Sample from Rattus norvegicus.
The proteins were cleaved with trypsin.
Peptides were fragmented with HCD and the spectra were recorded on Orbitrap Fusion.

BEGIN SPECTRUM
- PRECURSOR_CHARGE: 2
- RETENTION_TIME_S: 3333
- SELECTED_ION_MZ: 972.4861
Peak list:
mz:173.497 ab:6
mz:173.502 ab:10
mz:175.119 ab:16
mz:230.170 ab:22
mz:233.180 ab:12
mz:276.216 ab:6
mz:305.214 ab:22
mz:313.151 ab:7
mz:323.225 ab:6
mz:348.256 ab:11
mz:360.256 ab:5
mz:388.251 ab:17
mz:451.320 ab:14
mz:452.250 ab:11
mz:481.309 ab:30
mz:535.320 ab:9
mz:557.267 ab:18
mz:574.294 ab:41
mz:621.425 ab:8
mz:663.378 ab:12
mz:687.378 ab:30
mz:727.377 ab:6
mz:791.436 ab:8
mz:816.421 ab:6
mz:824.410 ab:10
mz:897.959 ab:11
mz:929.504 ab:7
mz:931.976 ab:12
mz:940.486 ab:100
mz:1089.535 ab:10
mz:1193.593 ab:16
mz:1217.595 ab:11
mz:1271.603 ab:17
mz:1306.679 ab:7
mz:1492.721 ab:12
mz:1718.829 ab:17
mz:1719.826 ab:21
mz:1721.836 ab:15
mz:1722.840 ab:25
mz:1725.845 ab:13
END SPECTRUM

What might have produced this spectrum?
(tmtpro)-M(ox)FQQC(cam)LELPSQSR, very strong

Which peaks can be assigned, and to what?
940.486: prec-CH4SO++, 574.294: y5, 687.378: y6, 305.214: cleaved tag, 557.267: y5-NH3, 1193.593: b7-CH4SO, 175.119: y1, 1492.721: y12, 663.378: b3-CH4SO, 1217.595: y10, 452.250: b1, 1089.535: y9, 535.320: b2-CH4SO, 791.436: b4-CH4SO, 313.151: PSQ internal, 929.504: y8, 1306.679: b8-CH4SO, 816.421: y7, 727.377: b3